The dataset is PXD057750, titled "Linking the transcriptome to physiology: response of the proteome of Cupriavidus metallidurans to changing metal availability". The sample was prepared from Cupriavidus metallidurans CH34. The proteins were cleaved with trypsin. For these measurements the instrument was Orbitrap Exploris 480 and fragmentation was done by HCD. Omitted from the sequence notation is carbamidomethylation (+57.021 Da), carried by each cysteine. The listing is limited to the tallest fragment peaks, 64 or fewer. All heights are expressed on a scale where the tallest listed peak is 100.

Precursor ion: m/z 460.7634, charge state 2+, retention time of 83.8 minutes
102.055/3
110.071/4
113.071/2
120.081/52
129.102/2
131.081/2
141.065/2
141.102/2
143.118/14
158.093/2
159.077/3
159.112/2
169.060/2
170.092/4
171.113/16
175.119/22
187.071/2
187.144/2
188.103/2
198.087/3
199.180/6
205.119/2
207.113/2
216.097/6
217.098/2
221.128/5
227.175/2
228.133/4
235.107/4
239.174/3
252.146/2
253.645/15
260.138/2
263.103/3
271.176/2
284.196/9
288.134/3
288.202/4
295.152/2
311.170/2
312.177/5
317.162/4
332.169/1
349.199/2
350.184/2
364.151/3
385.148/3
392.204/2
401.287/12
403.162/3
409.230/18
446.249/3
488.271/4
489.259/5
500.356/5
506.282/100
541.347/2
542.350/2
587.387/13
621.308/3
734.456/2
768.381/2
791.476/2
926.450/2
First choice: EGFSVLLR
Certainty: high
Chemical formula: C42H69N11O12
Precursor error: -0.5 ppm
Protein's organism: Cupriavidus metallidurans
Neutral mass: 919.512 Da
Order not shown by the fragments: none
What each peak is:
| m/z | ion |
|---|---|
| 102.055 | a1 |
| 120.081 | imm F |
| 158.093 | y1-NH3 |
| 159.077 | a2 |
| 169.060 | b2-H2O |
| 175.119 | y1 |
| 187.071 | b2 |
| 271.176 | y2-NH3 |
| 288.202 | y2 |
| 401.287 | y3 |
| 403.162 | b4-H2O |
| 500.356 | y4 |
| 587.387 | y5 |
| 734.456 | y6 |
| 791.476 | y7 |
Probable co-eluting peptide: LGILGGTFDPPHR, charge 3, m/z 460.59; its peaks: b2 171.113, b3 284.196, y2 312.177, y3 409.230, y4 506.282, y5 621.308, y6 768.381, y8 926.450